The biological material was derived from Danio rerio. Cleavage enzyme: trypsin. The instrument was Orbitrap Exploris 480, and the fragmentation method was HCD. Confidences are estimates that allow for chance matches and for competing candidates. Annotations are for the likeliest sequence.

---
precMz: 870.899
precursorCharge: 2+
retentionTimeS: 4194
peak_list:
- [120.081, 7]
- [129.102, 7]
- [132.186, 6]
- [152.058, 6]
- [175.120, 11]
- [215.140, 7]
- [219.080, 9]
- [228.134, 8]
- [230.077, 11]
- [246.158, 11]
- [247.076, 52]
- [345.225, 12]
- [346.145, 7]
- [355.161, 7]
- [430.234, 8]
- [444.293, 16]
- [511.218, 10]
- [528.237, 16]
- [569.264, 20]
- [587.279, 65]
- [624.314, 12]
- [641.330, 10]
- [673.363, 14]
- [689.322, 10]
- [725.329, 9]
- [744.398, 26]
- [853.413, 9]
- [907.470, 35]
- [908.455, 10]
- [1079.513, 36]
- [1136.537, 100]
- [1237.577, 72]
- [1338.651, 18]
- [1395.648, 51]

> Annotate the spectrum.
mz,ion
175.120,y1
246.158,y2
345.225,y3
444.293,y4
673.363,y6
744.398,y7
907.470,y8
1079.513,y10
1136.537,y11
1237.577,y12
1338.651,y13
1395.648,y14
247.076,b2
346.145,b3
689.322,y14-H2O++
219.080,a2
230.077,internal ND

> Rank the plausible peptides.
* MDVGTTGGDYANDVVAR [0.99]

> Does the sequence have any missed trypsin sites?
It has none.

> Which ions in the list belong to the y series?
y1, y2, y3, y4, y6, y7, y8, y10, y11, y12, y13 and y14.

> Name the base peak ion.
m/z 1136.537 is due to y11, that is, the last 11 residues (GGDYANDVVAR), charge 1+.

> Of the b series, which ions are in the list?
b2 and b3.